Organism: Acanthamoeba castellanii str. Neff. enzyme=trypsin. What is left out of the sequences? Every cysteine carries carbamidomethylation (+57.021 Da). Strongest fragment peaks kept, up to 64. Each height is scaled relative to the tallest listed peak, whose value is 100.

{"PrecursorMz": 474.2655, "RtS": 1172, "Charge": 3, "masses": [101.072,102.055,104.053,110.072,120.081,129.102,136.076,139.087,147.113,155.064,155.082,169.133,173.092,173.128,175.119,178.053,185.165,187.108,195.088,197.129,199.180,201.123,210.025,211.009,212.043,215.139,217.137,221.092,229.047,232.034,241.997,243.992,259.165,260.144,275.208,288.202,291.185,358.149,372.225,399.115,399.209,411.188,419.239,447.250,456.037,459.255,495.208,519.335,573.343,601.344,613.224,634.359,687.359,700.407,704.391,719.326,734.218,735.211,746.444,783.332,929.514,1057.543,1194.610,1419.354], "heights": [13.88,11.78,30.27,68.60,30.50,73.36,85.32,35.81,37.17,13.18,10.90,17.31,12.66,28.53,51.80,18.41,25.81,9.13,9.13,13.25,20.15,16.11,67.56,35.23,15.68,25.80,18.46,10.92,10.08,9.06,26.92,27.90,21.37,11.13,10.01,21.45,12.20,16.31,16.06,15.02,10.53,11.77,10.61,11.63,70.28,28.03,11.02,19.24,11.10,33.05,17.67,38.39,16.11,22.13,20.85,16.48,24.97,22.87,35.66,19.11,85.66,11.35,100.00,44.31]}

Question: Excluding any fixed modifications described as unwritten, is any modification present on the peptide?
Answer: Modifications to report: none.

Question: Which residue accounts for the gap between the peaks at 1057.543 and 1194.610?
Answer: Delta = 137.067; match: histidine (H) (residue mass 137.059).

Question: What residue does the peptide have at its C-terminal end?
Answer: Arginine, i.e. R.

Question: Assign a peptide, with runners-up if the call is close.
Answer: LLHGYHVQINAR
Probability: 99%

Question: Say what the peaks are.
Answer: 175.119 -> y1+, 601.344 -> y5+, 700.407 -> y6+, 419.239 -> y7++, 1057.543 -> y9+, 1194.610 -> y10+, 199.180 -> a2+, 358.149 -> internal HGY, 495.208 -> internal HGYH, 101.072 -> imm Q, 110.072 -> imm H, 136.076 -> imm Y

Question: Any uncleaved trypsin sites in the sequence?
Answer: Zero.

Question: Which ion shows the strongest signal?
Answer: m/z 1194.610 is y10+: the last 10 residues (HGYHVQINAR), charge 1+.